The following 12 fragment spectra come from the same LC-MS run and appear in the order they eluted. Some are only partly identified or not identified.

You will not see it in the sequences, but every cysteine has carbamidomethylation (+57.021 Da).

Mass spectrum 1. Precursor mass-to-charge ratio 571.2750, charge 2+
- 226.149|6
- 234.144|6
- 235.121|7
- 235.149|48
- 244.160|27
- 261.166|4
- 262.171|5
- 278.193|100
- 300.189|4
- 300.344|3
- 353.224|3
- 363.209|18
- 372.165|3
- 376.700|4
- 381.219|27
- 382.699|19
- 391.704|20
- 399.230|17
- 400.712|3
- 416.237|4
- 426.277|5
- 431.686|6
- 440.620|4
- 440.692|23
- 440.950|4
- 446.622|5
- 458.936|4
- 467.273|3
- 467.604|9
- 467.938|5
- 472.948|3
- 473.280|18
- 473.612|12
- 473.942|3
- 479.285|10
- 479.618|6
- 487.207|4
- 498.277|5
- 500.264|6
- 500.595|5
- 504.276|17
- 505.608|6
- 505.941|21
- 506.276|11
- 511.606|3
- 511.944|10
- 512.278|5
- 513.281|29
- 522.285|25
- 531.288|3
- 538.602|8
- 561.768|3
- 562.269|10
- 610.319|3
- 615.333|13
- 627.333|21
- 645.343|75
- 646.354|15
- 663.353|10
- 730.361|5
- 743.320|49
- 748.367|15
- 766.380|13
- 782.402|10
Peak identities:
- y(2) +PR(+6.02), 278.19
- y(6), 743.32
- y(6)^2, 372.17
- y(7)^2 +H, 440.69
- b(2) +EK(+4.03), 262.17
- b(3) +H, 399.23
- y(2)-17, 261.17
- y(6)-98, 645.34
- y(7)-98, 782.40
- y(7)-98^2, 391.70
- y(7)-18^2, 431.69
- b(2)-18, 244.16
- b(3)-18, 381.22
- b(7)-98, 766.38
- parent-98^2, 522.29
- parent-18^2, 562.27
- internal HP, 235.12
First choice: EK(+4.03)HPNSS(+79.97)PR(+6.02)
Confidence: 95%
Chemical formula: C37[13C]6H67[2H]4N16O18P
Calculated mass: 1140.5322 Da
Precursor error: +2.8 ppm
Cleavages seen: 3 of 8

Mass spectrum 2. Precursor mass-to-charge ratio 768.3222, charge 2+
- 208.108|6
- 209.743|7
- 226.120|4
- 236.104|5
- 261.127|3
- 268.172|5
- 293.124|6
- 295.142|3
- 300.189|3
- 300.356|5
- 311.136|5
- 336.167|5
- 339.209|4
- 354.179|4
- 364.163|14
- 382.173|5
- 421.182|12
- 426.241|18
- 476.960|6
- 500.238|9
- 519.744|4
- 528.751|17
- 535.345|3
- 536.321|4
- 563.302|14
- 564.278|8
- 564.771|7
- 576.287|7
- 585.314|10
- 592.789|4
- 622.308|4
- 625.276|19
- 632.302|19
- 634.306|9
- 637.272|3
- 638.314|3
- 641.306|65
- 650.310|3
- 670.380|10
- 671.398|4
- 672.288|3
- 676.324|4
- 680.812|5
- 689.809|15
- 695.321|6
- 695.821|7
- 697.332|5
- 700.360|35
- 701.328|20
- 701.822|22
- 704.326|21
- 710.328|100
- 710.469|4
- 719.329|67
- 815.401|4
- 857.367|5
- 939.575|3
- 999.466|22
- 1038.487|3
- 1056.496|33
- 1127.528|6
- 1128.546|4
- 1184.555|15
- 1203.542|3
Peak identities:
- y(2) +SR(+6.02), 268.17
- y(3) +A, 339.21
- y(4) +S, 426.24
- y(5) +H, 563.30
- y(6) +H, 700.36
- y(9) +PSD, 999.47
- y(9)^2, 500.24
- y(10) +G, 1056.50
- y(10)^2, 528.75
- y(11) +A, 1127.53
- y(12) +G, 1184.56
- y(13)^2 +P, 641.31
- y(10)-18, 1038.49
- y(10)-18^2, 519.74
- y(13)-18^2, 632.30
- b(4)-98, 311.14
- b(5)-98, 382.17
- parent-98^2, 719.33
- internal PGA, 226.12
First choice: SS(+79.97)PGAGPSDHHSASR(+6.02)
Confidence: 90%
Not ruled out: S(+79.97)SPGAGPSDHHSASR(+6.02) (confidence 10%)
Positional isomers that this scan does not fully resolve.
Chemical formula: C51[13C]6H89N22O26P
Calculated mass: 1534.6257 Da
Precursor error: +2.7 ppm
Cleavages seen: 10 of 14

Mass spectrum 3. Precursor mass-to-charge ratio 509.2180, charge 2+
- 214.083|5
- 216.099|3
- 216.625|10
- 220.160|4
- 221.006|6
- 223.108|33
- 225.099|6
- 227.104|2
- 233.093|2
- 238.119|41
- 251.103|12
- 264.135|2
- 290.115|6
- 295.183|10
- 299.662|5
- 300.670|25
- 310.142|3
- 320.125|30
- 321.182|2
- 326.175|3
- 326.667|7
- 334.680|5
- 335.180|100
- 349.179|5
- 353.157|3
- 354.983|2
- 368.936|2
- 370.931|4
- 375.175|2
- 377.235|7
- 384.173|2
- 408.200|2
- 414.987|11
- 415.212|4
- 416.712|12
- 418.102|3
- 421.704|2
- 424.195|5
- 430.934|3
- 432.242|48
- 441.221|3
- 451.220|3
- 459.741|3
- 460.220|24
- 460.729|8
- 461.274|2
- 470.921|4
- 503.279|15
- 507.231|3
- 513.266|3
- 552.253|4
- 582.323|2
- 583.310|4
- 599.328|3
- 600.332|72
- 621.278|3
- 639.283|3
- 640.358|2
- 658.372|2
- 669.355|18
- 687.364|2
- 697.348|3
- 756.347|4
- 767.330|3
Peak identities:
- y(2) +NR(+6.02), 295.18
- y(3) +H, 432.24
- y(4) +A, 503.28
- y(5) +P, 600.33
- y(5)^2, 300.67
- y(6) +S(+79.97), 767.33
- y(6)^2, 384.17
- b(2) +SY, 251.10
- b(3) +S(+79.97), 418.10
- y(3)-17, 415.21
- y(5)-17, 583.31
- y(6)-98, 669.36
- y(6)-98^2, 335.18
- y(7)-98^2, 416.71
- b(2)-18, 233.09
- b(3)-98, 320.13
- a(2), 223.11
First choice: SYS(+79.97)PAHNR(+6.02)
Confidence: 99%
Chemical formula: C33[13C]6H59N14O16P
Calculated mass: 1016.4172 Da
Precursor error: +4.1 ppm
Cleavages seen: 5 of 7

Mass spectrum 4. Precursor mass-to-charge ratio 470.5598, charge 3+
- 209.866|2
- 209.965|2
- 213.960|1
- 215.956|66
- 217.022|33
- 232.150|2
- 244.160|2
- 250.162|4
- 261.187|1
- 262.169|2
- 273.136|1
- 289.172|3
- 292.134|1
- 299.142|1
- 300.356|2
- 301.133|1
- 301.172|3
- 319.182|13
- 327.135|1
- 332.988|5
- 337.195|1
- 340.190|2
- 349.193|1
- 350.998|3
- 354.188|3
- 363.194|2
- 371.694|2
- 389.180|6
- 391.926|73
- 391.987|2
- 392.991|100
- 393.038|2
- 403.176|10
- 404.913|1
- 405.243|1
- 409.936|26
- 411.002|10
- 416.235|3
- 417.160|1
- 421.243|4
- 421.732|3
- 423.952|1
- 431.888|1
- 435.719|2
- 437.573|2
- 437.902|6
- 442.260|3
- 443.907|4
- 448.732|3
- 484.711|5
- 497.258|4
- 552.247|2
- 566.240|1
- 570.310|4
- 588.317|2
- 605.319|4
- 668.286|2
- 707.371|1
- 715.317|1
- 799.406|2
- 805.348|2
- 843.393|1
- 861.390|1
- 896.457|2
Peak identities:
- y(3) +YQK(+4.03), 442.26
- y(4) +Y, 605.32
- y(5)^2 +H, 371.69
- y(6) +G, 799.41
- y(7) +P, 896.46
- y(7)^2, 448.73
- y(8)^2 +P, 497.26
- b(2) +R(+6.02)S, 250.16
- b(3) +S(+79.97), 417.16
- b(6) +PPG, 668.29
- b(7) +H, 805.35
- b(7)^2, 403.18
- b(8)^2 +Y, 484.71
- b(9)^2 +Y, 566.24
- y(2)-18, 261.19
- y(2)-17, 262.17
- b(2)-18, 232.15
- b(3)-98, 319.18
- b(4)-98, 416.24
- b(6)-98, 570.31
- b(7)-98, 707.37
- b(7)-98^2, 354.19
- b(8)-98^2, 435.72
- parent-98^3, 437.90
First choice: R(+6.02)SS(+79.97)PPGHYYQK(+4.03)
Confidence: 90%
Not ruled out: R(+6.02)S(+79.97)SPPGHYYQK(+4.03) (confidence 5%)
Positional isomers that this scan does not fully resolve.
Chemical formula: C53[13C]6H83[2H]4N18O20P
Calculated mass: 1408.6534 Da
Precursor error: +3.0 ppm
Cleavages seen: 8 of 10

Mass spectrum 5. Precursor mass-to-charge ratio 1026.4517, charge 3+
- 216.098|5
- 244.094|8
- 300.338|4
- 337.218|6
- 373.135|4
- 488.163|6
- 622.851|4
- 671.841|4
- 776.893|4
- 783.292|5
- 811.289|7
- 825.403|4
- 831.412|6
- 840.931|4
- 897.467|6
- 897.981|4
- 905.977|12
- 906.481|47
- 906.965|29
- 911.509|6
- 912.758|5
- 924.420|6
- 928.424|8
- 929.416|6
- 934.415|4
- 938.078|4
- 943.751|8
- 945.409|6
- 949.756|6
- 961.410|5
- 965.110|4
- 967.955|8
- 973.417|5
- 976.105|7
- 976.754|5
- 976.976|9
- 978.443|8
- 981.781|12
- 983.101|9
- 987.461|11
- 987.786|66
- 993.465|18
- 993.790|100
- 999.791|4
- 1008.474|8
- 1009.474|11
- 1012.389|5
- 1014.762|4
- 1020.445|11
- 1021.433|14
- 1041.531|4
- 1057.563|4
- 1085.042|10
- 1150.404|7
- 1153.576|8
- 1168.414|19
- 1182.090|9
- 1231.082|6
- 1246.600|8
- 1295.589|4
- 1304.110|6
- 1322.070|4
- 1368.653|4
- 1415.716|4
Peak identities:
- y(2) +WK(+4.03), 337.22
- y(8), 1057.56
- y(12), 1415.72
- y(13)^2 +H, 776.89
- y(15)^2 +PR(+6.02), 906.48
- y(21)^2, 1231.08
- y(22)^2 +E, 1295.59
- b(2) +NE, 244.09
- b(3) +E, 373.14
- b(4) +D, 488.16
- b(7) +EGH, 811.29
- y(15)-18^2, 897.47
- y(18)-98^2, 1041.53
- y(19)-98^2, 1085.04
- y(20)-98^2, 1153.58
- y(21)-98^2, 1182.09
- y(22)-98^2, 1246.60
- y(23)-98^2, 1304.11
- y(24)-98^2, 1368.65
- b(11)-98, 1168.41
- b(24)-98^2, 1322.07
- a(2), 216.10
- a(7), 783.29
- parent-98^3, 993.79
- parent-18^3, 1020.45
First choice: NEEDEGHSNSS(+79.97)PR(+6.02)HSEAATAQR(+6.02)EEWK(+4.03)
Confidence: 80%
Not ruled out: another sequence or form (confidence 20%)

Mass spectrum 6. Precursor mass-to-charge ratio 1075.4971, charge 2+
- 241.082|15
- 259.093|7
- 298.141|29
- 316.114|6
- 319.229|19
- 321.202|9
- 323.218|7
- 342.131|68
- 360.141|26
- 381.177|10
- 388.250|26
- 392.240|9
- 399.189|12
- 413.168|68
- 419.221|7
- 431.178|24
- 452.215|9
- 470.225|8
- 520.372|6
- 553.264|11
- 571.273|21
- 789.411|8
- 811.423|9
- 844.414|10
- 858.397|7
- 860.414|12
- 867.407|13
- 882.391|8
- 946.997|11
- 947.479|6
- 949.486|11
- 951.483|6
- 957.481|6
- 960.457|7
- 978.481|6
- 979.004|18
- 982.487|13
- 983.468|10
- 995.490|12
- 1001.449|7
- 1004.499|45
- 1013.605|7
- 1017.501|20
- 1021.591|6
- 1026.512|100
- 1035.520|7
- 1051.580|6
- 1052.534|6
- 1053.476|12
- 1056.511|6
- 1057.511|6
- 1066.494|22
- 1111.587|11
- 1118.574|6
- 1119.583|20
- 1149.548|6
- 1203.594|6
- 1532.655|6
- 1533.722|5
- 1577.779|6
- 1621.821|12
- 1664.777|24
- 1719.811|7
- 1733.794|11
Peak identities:
- y(3) +PAK(+4.03), 319.23
- y(10), 1111.59
- b(15), 1532.66
- b(16) +K(+4.03), 1664.78
- y(4)-98, 388.25
- y(5)-98, 520.37
- y(10)-98, 1013.61
- y(19)-17^2, 983.47
- b(17)-98, 1733.79
- b(17)-98^2, 867.41
- parent-98^2, 1026.51
- parent-18^2, 1066.49
- internal PAE, 298.14
- internal ETAP, 399.19
- internal PAETA, 470.23
- internal PAETAT, 571.27
First choice: S(+79.97)ETAPAETATPAPVEK(+4.03)S(+79.97)PAK(+4.03)
Confidence: 55%
Not ruled out: another sequence or form (confidence 45%)

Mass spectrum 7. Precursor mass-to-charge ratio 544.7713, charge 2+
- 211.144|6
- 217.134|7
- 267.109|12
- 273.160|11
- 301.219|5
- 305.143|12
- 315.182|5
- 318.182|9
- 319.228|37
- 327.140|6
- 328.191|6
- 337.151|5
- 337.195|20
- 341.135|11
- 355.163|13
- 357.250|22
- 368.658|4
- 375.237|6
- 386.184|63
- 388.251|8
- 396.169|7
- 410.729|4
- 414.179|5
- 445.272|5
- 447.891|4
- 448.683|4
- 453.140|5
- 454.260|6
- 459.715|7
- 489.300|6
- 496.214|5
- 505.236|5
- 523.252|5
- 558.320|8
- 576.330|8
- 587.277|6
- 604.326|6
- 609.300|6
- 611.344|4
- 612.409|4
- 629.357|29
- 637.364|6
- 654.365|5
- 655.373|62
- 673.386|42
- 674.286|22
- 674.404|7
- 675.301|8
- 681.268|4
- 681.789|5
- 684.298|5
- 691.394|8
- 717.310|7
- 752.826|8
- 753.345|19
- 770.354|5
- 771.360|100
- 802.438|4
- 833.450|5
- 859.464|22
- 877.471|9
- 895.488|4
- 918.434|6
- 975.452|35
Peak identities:
- y(3) +PAK(+4.03), 319.23
- y(5) +TS(+79.97), 587.28
- y(7) +PS, 771.36
- y(7)^2, 386.18
- y(8) +F, 918.43
- y(8)^2, 459.72
- y(9) +G, 975.45
- b(3) +IGF, 318.18
- y(3)-18, 301.22
- y(4)-98, 388.25
- y(5)-98, 489.30
- y(6)-98, 576.33
- y(7)-98, 673.39
- y(7)-18, 753.35
- y(7)-98^2, 337.20
- y(8)-98^2, 410.73
- y(9)-98, 877.47
- internal PSTS(+79.97), 453.14
First choice: IGFPSTS(+79.97)PAK(+4.03)
Confidence: 90%
Not ruled out: IGFPST(+79.97)SPAK(+4.03) (confidence 5%)
Positional isomers that this scan does not fully resolve.
Chemical formula: C46H70[2H]4N11O17P
Calculated mass: 1087.5253 Da
Precursor error: +2.5 ppm
Cleavages seen: 5 of 9

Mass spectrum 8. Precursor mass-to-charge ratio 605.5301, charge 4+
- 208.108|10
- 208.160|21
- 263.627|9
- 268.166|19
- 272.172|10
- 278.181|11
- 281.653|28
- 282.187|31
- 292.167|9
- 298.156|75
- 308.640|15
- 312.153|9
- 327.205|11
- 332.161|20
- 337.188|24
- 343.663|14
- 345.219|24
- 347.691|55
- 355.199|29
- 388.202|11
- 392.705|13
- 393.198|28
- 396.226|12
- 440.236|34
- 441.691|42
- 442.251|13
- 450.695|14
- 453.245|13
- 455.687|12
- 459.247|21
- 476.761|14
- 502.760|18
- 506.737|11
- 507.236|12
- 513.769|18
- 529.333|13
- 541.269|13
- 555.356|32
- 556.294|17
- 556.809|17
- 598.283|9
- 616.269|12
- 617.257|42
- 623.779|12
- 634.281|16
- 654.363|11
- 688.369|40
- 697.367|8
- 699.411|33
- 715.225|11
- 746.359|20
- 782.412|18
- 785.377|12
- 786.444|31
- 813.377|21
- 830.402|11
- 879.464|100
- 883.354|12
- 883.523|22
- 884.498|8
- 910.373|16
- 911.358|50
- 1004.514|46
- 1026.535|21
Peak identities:
- y(2) +GK(+4.03), 208.16
- y(3) +H, 345.22
- y(5) +PL, 555.36
- y(5)^2, 278.18
- y(7) +GS, 699.41
- y(8) +S, 786.44
- y(9)^2 +P, 442.25
- y(15)^2, 746.36
- y(10)-98^2, 476.76
- y(15)-98^2, 697.37
- b(4)-17, 388.20
- b(6)-98, 634.28
- b(8)-98, 830.40
- b(8)-18, 910.37
- b(8)-17, 911.36
- b(8)-18^2, 455.69
- internal PGL, 268.17
- internal PGLS, 355.20
First choice: QGGR(+6.02)CS(+79.97)PVPGLSSS(+79.97)PSGSPLHGK(+4.03)
Confidence: 75%
Not ruled out: QGGR(+6.02)CS(+79.97)PVPGLS(+79.97)SSPSGSPLHGK(+4.03) (confidence 10%); another sequence or form (confidence 15%)
Positional isomers that this scan does not fully resolve.

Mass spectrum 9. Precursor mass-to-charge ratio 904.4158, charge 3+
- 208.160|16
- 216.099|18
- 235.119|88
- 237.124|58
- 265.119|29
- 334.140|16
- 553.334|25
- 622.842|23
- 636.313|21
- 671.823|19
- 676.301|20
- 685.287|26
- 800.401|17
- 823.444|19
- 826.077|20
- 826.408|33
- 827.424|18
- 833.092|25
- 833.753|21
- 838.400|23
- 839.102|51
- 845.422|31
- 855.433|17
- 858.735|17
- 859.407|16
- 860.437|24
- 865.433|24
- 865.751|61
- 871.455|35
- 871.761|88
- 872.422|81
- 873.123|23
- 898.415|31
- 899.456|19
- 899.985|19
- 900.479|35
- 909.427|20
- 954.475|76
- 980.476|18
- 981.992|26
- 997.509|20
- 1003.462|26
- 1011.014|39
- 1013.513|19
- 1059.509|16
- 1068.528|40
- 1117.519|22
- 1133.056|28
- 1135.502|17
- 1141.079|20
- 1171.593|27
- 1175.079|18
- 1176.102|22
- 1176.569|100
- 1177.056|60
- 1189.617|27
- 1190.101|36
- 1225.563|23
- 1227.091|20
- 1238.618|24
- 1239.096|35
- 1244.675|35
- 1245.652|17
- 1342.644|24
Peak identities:
- y(2) +GK(+4.03), 208.16
- y(5) +PTF, 553.33
- y(11), 1342.64
- y(11)^2, 671.82
- b(2) +HP, 235.12
- b(11)^2, 685.29
- y(7)-17, 865.43
- y(11)-98, 1244.68
- y(11)-98^2, 622.84
- y(21)-98^2, 1238.62
- b(11)-98^2, 636.31
- b(11)-18^2, 676.30
- parent-98^3, 871.76
- parent-18^3, 898.42
First choice: HPSYR(+6.02)SEPS(+79.97)LEPESFR(+6.02)S(+79.97)PTFGK(+4.03)
Confidence: 20%
Not ruled out: HPSYR(+6.02)S(+79.97)EPSLEPESFR(+6.02)S(+79.97)PTFGK(+4.03) (confidence 15%); HPS(+79.97)YR(+6.02)SEPSLEPESFR(+6.02)S(+79.97)PTFGK(+4.03) (confidence 5%); HPSYR(+6.02)SEPS(+79.97)LEPES(+79.97)FR(+6.02)SPTFGK(+4.03) (confidence 5%); another sequence or form (confidence 55%)
Positional isomers that this scan does not fully resolve.

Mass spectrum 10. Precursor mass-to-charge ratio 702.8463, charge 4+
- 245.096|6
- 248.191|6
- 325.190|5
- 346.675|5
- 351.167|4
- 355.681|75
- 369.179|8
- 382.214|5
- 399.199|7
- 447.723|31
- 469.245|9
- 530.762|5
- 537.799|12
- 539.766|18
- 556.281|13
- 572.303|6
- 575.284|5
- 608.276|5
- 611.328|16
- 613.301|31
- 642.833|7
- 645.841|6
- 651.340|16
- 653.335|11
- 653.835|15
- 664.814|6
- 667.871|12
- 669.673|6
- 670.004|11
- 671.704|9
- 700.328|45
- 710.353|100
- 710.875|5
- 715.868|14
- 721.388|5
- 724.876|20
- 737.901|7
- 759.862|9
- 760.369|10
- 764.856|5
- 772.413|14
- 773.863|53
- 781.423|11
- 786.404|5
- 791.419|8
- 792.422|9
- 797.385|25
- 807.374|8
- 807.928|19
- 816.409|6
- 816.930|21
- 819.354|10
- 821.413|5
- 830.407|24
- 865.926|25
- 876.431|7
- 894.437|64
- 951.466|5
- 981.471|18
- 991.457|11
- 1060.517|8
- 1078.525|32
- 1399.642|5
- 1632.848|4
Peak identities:
- y(3) +GSR(+6.02), 325.19
- y(4) +G, 382.21
- y(5) +S, 469.25
- y(6) +S, 556.28
- y(7) +G, 613.30
- y(8) +P, 710.35
- y(8)^2, 355.68
- y(9) +S, 797.39
- y(9)^2, 399.20
- y(10) +P, 894.44
- y(10)^2, 447.72
- y(11) +S, 981.47
- y(12) +P, 1078.53
- y(12)^2, 539.77
- y(13)^2 +A, 575.28
- b(7), 819.35
- b(11)^2, 608.28
- b(12)^2 +L, 664.81
- b(13) +A, 1399.64
- b(13)^2, 700.33
- b(14)^2 +F, 773.86
- b(15)^2 +L, 830.41
- b(16)^2 +A, 865.93
- y(8)-18^2, 346.68
- y(10)-18, 876.43
- y(12)-18, 1060.52
- y(12)-18^2, 530.76
- b(7)-98, 721.39
- b(13)-98^2, 651.34
- b(14)-98^2, 724.88
- b(14)-18^2, 764.86
- b(15)-98^2, 781.42
- b(16)-98, 1632.85
- b(16)-98^2, 816.93
- internal PSPS, 369.18
First choice: ASS(+79.97)PPR(+6.02)HPPSDLAFLAPSPSPGSSGGSR(+6.02)
Confidence: 75%
Not ruled out: AS(+79.97)SPPR(+6.02)HPPSDLAFLAPSPSPGSSGGSR(+6.02) (confidence 25%)
Positional isomers that this scan does not fully resolve.

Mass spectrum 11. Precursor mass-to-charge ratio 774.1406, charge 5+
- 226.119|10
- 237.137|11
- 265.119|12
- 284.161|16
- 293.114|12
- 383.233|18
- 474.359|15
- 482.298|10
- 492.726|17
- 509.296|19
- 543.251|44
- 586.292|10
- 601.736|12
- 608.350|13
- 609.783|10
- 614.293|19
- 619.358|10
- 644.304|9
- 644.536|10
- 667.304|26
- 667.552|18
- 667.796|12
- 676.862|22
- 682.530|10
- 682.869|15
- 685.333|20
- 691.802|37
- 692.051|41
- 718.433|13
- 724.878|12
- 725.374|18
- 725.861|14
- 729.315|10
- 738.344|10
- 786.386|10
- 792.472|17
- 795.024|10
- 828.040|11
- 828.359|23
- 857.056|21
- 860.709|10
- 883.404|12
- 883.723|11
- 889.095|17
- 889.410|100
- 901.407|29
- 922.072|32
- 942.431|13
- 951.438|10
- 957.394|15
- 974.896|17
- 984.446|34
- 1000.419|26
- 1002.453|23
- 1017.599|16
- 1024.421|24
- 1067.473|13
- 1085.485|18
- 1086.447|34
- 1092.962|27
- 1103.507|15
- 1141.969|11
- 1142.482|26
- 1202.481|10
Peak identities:
- y(6), 828.36
- y(7) +E, 957.39
- y(8) +E, 1086.45
- y(9)^2 +K(+4.03), 609.78
- y(11)^2 +QE, 738.34
- y(17)^2, 1141.97
- y(20)^3 +VVV, 860.71
- y(22)^3 +PS, 922.07
- b(2) +YE, 293.11
- b(4) +LH, 543.25
- b(5) +A, 614.29
- b(6) +A, 685.33
- b(7) +T, 786.39
- b(8) +D, 901.41
- b(9) +T, 1002.45
- b(10) +T, 1103.51
- b(12)^2 +PS, 644.30
- b(23)^3, 883.72
- y(11)-18^2, 729.32
- y(15)-98^2, 974.90
- y(16)-98^2, 1024.42
- y(17)-98^2, 1092.96
- y(18)-98^2, 1142.48
- b(8)-18, 883.40
- b(9)-18, 984.45
- b(9)-18^2, 492.73
- b(10)-18, 1085.49
- a(2), 265.12
- internal VH, 237.14
- internal PSV, 284.16
- internal PSVV, 383.23
- internal PSVVV, 482.30
- internal PSVVVH, 619.36
First choice: YELHAATDTTPSVVVHVCES(+79.97)DQEK(+4.03)EEEEEMER(+6.02)
Confidence: 99%
Chemical formula: C150[13C]6H239[2H]4N42O66PS2
Calculated mass: 3865.6581 Da
Precursor error: +2.2 ppm
Cleavages seen: 15 of 31

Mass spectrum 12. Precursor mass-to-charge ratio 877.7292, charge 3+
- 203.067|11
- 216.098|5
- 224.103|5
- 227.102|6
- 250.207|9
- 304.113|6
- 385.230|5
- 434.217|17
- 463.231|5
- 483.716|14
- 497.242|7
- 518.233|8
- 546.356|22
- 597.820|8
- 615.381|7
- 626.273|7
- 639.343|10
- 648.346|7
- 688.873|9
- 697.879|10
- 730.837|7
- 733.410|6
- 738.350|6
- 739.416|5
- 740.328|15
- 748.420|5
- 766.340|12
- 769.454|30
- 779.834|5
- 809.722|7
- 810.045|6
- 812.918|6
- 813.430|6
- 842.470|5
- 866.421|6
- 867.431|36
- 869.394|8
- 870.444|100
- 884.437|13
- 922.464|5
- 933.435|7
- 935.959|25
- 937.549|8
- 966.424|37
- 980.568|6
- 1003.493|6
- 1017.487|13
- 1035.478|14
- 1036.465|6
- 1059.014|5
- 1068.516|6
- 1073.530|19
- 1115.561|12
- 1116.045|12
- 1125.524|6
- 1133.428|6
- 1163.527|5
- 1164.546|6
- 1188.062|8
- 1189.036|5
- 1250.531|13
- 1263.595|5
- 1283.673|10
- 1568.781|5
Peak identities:
- y(4), 497.24
- y(6) +NE, 740.33
- y(8) +PE, 966.42
- y(8)^2, 483.72
- y(9) +S(+79.97), 1133.43
- y(13)^2, 779.83
- y(16)^2 +PPL, 933.44
- y(20)^2, 1164.55
- b(2) +SD, 203.07
- b(3) +T, 304.11
- b(7), 766.34
- b(10) +PPL, 1073.53
- b(12) +PI, 1283.67
- y(9)-98^2, 518.23
- y(11)-98, 1250.53
- y(13)-98^2, 730.84
- y(16)-98^2, 884.44
- y(20)-98^2, 1115.56
- internal PEVH, 463.23
First choice: SDTPEVHPPLPISQS(+79.97)PENESNDR(+6.02)
Confidence: 90%
Chemical formula: C100[13C]6H166N31O45P
Calculated mass: 2630.1593 Da
Precursor error: +2.5 ppm
Cleavages seen: 9 of 22

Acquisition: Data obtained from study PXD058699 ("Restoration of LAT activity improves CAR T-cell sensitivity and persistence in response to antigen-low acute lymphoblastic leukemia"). Sample species: Homo sapiens. Sample details: strain: Jurkat (CD22BBz CAR clone) co-incubated with NALM6; material: cells; time: 15 min co-incubation; extract: phosphopeptides (TiO2 and Fe-NTA enrichment); fraction: high pH fraction 11. The peptides come from proteins digested with trypsin. Mass spectrometer Q Exactive HF-X, fragmentation HCD.